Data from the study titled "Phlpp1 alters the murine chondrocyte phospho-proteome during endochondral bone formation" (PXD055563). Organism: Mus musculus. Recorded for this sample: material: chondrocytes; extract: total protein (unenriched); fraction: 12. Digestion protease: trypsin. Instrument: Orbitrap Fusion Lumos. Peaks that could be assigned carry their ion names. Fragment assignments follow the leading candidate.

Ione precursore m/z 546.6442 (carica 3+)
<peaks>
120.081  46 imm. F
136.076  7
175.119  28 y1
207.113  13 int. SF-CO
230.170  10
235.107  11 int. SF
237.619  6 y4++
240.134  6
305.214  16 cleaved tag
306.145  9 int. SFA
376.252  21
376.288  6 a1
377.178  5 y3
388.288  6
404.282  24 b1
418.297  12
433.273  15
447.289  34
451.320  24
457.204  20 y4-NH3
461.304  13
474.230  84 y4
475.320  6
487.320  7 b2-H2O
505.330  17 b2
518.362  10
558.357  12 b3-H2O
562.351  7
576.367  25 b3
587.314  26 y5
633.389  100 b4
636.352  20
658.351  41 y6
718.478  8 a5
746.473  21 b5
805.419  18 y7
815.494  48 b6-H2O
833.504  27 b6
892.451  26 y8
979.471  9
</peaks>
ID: [TMTpro]-VTAGISFAIPSDR
ID confidence: high
Other contenders: none in contention
Modifications: a TMTpro tag on the N-terminus | Calculated mass: 1636.9109 Da | Bonds covered: 11 of 12 | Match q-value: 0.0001 | Residues whose order the peaks leave open: S11-D12